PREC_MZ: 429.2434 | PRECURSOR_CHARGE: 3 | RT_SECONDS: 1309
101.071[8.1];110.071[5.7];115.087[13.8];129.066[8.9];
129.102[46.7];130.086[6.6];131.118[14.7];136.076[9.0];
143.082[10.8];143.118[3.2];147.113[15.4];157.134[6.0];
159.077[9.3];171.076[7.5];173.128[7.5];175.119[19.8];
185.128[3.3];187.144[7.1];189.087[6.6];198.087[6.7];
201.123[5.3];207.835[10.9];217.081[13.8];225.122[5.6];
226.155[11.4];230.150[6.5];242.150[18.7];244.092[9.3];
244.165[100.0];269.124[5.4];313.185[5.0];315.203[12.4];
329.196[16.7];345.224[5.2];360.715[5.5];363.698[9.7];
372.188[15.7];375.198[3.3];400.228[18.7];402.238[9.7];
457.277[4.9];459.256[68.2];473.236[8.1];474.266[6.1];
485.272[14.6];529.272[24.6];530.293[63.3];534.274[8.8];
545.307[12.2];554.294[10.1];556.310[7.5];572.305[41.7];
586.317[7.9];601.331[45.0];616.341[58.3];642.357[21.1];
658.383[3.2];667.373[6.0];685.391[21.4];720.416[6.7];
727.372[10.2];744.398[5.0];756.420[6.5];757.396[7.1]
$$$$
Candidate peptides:
* VTKGDALAAGSAPK 99%
PTMs: none
Elemental formula: C55H96N16O19
Theoretical neutral mass: 1284.7038 Da
Error: +3.6 ppm
Share of listed intensity explained: 59%
Bonds covered: 9 of 13
Order taken from the database: V1-T2, K3-A6
Peak annotations: y1 = 147.113 | y2 = 244.165 | y3 = 315.203 | y4 = 402.238 | y5 = 459.256 | y6 = 530.293 | y7 = 601.331 | b2 = 201.123 | b6 = 572.305 | b7 = 685.391 | b8 = 756.420 | y1-H2O = 129.102 | y1-NH3 = 130.086 | y2-H2O = 226.155 | b6-H2O = 554.294 | b7-H2O = 667.373 | a2 = 173.128 | AG-CO internal = 101.071 | AA-CO internal = 115.087 | AG internal = 129.066 | AA internal = 143.082 | AL-CO internal = 157.134 | SA internal = 159.077 | AL internal = 185.128 | TK internal = 230.150 | GDA internal = 244.092 | LAAG internal = 313.185 | KGDA internal = 372.188

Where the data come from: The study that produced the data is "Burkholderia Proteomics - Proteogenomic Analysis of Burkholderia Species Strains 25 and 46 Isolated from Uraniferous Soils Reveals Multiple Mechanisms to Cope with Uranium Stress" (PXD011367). The sample derives from Burkholderia sp. H5.7(2011). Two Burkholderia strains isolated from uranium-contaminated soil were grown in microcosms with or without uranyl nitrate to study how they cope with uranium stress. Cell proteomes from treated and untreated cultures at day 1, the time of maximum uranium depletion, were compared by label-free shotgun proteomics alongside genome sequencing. The sample: strain: SRS-46; genome: SAMN08567954; material: cells; treatment: uranyl nitrate; dose: 1000 µM uranium; time: 1 day; medium: 4 M medium with 0.04% yeast extract. The digestion used trypsin. Source instrument: Q Exactive.